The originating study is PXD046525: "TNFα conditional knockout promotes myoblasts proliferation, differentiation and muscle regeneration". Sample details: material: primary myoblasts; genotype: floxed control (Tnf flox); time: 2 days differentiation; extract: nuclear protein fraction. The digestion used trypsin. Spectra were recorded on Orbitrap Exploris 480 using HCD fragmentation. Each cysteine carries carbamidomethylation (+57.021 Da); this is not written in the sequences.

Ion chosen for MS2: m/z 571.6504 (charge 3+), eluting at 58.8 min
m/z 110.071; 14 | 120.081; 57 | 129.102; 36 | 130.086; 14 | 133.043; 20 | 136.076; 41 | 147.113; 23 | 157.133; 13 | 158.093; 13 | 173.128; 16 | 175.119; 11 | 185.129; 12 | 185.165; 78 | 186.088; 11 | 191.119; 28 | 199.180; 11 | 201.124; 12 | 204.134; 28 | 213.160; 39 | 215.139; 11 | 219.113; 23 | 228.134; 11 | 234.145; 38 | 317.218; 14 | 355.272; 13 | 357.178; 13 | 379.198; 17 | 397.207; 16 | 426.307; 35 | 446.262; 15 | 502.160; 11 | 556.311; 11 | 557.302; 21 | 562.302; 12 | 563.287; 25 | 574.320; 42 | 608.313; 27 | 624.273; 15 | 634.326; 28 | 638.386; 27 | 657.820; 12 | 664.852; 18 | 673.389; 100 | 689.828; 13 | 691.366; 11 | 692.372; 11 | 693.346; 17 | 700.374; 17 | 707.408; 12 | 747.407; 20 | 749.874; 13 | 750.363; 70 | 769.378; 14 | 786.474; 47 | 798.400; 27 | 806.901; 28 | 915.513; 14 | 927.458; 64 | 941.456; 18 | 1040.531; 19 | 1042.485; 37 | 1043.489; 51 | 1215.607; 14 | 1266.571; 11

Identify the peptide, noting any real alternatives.
KLLAPDCEIVQELGK 0.99

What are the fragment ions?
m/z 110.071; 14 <?> | 120.081; 57 <?> | 129.102; 36 <y1-H2O> | 130.086; 14 <y1-NH3> | 133.043; 20 <immonium C(cam)> | 136.076; 41 <?> | 147.113; 23 <y1> | 157.133; 13 <?> | 158.093; 13 <?> | 173.128; 16 <?> | 175.119; 11 <?> | 185.129; 12 <?> | 185.165; 78 <?> | 186.088; 11 <?> | 191.119; 28 <?> | 199.180; 11 <?> | 201.124; 12 <?> | 204.134; 28 <y2> | 213.160; 39 <?> | 215.139; 11 <?> | 219.113; 23 <?> | 228.134; 11 <?> | 234.145; 38 <?> | 317.218; 14 <y3> | 355.272; 13 <b3> | 357.178; 13 <int VQE> | 379.198; 17 <?> | 397.207; 16 <int LAPD> | 426.307; 35 <b4> | 446.262; 15 <y4> | 502.160; 11 <int PDCE> | 556.311; 11 <y5-H2O> | 557.302; 21 <?> | 562.302; 12 <?> | 563.287; 25 <?> | 574.320; 42 <y5> | 608.313; 27 <?> | 624.273; 15 <?> | 634.326; 28 <?> | 638.386; 27 <b6> | 657.820; 12 <?> | 664.852; 18 <?> | 673.389; 100 <y6> | 689.828; 13 <?> | 691.366; 11 <?> | 692.372; 11 <?> | 693.346; 17 <?> | 700.374; 17 <?> | 707.408; 12 <?> | 747.407; 20 <?> | 749.874; 13 <?> | 750.363; 70 <?> | 769.378; 14 <?> | 786.474; 47 <y7> | 798.400; 27 <?> | 806.901; 28 <?> | 915.513; 14 <y8> | 927.458; 64 <b8> | 941.456; 18 <?> | 1040.531; 19 <?> | 1042.485; 37 <?> | 1043.489; 51 <?> | 1215.607; 14 <?> | 1266.571; 11 <?>